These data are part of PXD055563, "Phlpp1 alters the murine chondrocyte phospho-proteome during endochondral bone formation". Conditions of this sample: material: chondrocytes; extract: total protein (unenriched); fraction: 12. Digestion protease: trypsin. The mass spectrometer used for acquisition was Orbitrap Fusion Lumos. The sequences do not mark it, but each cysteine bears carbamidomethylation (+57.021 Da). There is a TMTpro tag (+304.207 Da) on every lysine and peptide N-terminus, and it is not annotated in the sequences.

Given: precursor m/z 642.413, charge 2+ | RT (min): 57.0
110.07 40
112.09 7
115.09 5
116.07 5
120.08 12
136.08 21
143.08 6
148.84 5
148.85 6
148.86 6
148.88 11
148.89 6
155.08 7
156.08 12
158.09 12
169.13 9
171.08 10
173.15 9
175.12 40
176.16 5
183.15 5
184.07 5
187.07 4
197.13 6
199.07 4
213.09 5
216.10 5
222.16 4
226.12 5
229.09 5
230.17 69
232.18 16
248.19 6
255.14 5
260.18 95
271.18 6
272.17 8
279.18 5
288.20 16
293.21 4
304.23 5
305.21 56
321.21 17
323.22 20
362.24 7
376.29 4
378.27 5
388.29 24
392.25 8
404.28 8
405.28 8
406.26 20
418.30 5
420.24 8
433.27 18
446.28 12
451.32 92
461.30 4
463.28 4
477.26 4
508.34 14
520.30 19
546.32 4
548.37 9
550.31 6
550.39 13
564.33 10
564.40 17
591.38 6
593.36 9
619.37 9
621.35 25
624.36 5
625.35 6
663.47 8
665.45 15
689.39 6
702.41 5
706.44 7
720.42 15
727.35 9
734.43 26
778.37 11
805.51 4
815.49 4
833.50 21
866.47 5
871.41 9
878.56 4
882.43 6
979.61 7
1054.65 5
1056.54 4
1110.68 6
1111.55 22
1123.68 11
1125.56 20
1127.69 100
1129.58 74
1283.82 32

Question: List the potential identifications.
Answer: TSGALVK
Certainty: probable, 95%
Could also be: n/a

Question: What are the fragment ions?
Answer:
451.32	y1
305.21	whole tag
1283.82	p
734.43	b5
621.35	b4
833.50	b6
406.26	b1
550.39	y2
593.36	a4
663.47	y3
706.44	a5
550.31	b3
378.27	a1
805.51	a6
878.56	y6
815.49	b6-H2O